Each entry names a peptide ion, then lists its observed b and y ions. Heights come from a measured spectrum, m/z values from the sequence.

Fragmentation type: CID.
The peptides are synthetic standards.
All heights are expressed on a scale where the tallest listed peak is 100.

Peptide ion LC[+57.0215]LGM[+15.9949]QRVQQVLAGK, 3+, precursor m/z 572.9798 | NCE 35
274.122 11 b2
275.171 2 y3
387.206 3 b3
388.255 1 y4
438.215 2 b7^2
487.324 2 y5
499.809 2 y9^2
551.778 10 b9^2
563.838 5 y10^2
615.382 1 y6
637.356 1 y11^2
665.867 23 y12^2
721.884 1 b12^2
722.409 100 y13^2
743.441 1 y7
757.403 2 b13^2
785.913 2 b14^2
802.424 18 y14^2

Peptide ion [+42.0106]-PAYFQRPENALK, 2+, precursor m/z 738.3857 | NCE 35
211.108 10 b2
260.197 15 y2
331.234 8 y3
374.171 53 b3
445.277 32 y4
478.270 4 y8^2
521.239 18 b4
551.804 21 y9^2
573.272 3 b9^2
574.320 3 y5
608.791 90 b10^2
633.336 62 y10^2
649.298 2 b5
665.333 2 b11^2
668.854 2 y11^2
671.372 71 y6
805.399 98 b6
827.473 45 y7
902.452 4 b7
955.532 37 y8
1031.495 63 b8
1102.600 58 y9
1145.537 24 b9
1216.575 83 b10
1265.664 16 y10
1329.659 100 b11
1336.701 13 y11

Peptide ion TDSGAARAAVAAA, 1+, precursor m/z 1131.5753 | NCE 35
659.311 2 b7
828.469 1 y10
915.501 100 y11
971.490 2 b11
1042.528 5 b12

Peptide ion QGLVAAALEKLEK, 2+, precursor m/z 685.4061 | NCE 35
276.155 9 y2
299.171 44 b3
380.234 9 y6^2
389.239 20 y3
398.240 15 b4
415.753 4 y7^2
451.271 8 y8^2
469.277 10 b5
486.790 20 y9^2
491.290 2 b10^2
517.334 32 y4
536.324 7 y10^2
540.314 14 b6
547.832 5 b11^2
592.866 21 y11^2
611.351 21 b7
612.353 23 b12^2
621.377 25 y12^2
646.377 39 y5
724.435 8 b8
759.461 40 y6
830.498 62 y7
853.478 16 b9
901.535 77 y8
972.572 100 y9
981.573 8 b10
1071.641 59 y10
1094.657 13 b11
1184.725 6 y11
1223.699 20 b12
1241.746 6 y12

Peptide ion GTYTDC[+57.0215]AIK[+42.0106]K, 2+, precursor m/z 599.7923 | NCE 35
317.218 35 y2
322.140 2 b3
423.187 13 b4
430.302 13 y3
439.226 1 y7^2
501.340 11 y4
520.758 100 y8^2
538.214 16 b5
571.282 2 y9^2
661.370 34 y5
698.245 5 b6
769.282 6 b7
776.397 47 y6
877.445 54 y7
882.366 23 b8
1040.508 13 y8
1052.472 52 b9

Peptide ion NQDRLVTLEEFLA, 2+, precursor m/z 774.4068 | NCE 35
350.207 2 y3
479.250 3 y4
514.237 2 b4
535.285 2 b9^2
599.807 19 b10^2
608.293 11 y5
627.321 3 b5
673.341 91 b11^2
717.385 2 y12^2
721.377 29 y6
726.389 25 b6
729.883 100 b12^2
822.424 11 y7
827.437 7 b7
921.493 1 y8
940.521 26 b8
1069.564 14 b9
1198.606 9 b10
1345.675 8 b11

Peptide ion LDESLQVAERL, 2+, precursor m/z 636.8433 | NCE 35
229.118 4 b2
288.203 12 y2
358.161 5 b3
417.246 18 y3
445.193 5 b4
458.267 2 y8^2
488.283 47 y4
522.788 9 y9^2
558.277 16 b5
571.296 100 b10^2
580.301 5 y10^2
587.351 31 y5
686.336 12 b6
715.410 39 y6
785.404 22 b7
828.494 10 y7
856.441 11 b8
915.526 12 y8
985.484 9 b9
1044.568 8 y9
1141.585 2 b10
1159.595 2 y10

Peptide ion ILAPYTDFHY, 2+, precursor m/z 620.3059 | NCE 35
227.175 35 b2
298.213 31 b3
319.140 1 y2
423.177 2 y6^2
466.208 6 y3
471.703 32 y7^2
507.222 81 y8^2
529.769 7 b9^2
558.329 1 b5
563.764 2 y9^2
581.235 3 y4
659.376 1 b6
682.283 4 y5
774.403 4 b7
845.346 3 y6
942.399 100 y7
1013.436 58 y8
1126.520 2 y9

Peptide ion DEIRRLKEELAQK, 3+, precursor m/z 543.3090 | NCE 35
245.077 3 b2
257.635 3 b4^2
275.171 2 y2
335.685 5 b5^2
346.208 3 y3
456.275 27 b7^2
459.293 7 y4
479.782 12 y8^2
514.262 5 b4
520.796 14 b8^2
557.833 2 y9^2
585.317 19 b9^2
588.335 5 y5
635.883 3 y10^2
641.859 12 b10^2
670.363 10 b5
677.378 54 b11^2
692.425 8 y11^2
717.378 3 y6
741.407 100 b12^2
958.557 2 y8

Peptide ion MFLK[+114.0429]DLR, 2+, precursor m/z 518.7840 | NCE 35
175.119 10 y1
279.116 30 b2
288.203 100 y2
323.188 1 y4^2
375.186 2 b5^2
379.730 36 y5^2
392.200 11 b3
403.230 27 y3
431.728 2 b6^2
453.264 81 y6^2
634.338 16 b4
645.368 43 y4
749.365 69 b5
758.452 65 y5
862.449 8 b6
905.520 31 y6

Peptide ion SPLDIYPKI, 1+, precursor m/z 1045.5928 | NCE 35
298.176 3 b3
357.250 35 y3
413.203 33 b4
520.313 55 y4
526.287 48 b5
633.397 37 y5
689.350 100 b6
748.424 31 y6
786.403 6 b7
861.508 10 y7
914.498 20 b8
958.561 4 y8